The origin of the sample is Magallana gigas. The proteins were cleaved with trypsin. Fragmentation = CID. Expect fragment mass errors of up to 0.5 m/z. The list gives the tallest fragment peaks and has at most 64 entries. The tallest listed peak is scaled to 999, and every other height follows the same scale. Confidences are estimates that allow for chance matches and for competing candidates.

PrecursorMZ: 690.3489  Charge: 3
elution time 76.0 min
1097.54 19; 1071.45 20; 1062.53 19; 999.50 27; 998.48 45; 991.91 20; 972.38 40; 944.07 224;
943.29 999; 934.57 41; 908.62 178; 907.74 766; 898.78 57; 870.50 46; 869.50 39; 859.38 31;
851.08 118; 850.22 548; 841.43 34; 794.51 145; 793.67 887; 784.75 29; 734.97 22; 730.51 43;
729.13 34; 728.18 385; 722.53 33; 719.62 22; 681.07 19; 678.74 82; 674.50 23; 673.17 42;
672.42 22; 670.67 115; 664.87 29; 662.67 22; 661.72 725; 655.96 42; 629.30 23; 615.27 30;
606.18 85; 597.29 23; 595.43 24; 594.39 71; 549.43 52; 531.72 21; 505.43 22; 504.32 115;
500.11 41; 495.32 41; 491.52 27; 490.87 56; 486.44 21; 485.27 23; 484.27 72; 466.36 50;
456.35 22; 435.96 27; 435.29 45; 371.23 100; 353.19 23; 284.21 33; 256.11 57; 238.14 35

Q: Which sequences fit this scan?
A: SPADLMDELVEFKVFNSK
Match probability: 0.99

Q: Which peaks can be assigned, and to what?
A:
ion	m/z
y(4)+	495.32
y(5)+	594.39
y(6)+	722.53
y(7)+	869.50
y(7)++	435.29
y(8)+	998.48
y(9)+	1097.54
y(9)++	549.43
y(10)++	606.18
y(11)++	670.67
y(12)++	728.18
y(13)++	793.67
y(14)++	850.22
y(15)++	907.74
y(16)++	943.29
y(17)+++	661.72
b(3)+	256.11
b(4)+	371.23
b(5)+	484.27
b(6)+	615.27
b(8)+	859.38
b(9)+	972.38
b(10)+	1071.45
b(3)-H2O+	238.14
b(4)-H2O+	353.19
b(5)+ iso1	485.27
y(5)+ iso1	595.43
y(8)+ iso1	999.50

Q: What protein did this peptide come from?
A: C2 domain-containing protein (A0A8W8J0S9), residues 267 to 284 (not unique: other genes encoding it, 3).

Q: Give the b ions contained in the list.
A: b3, b4, b5, b6, b8, b9 and b10.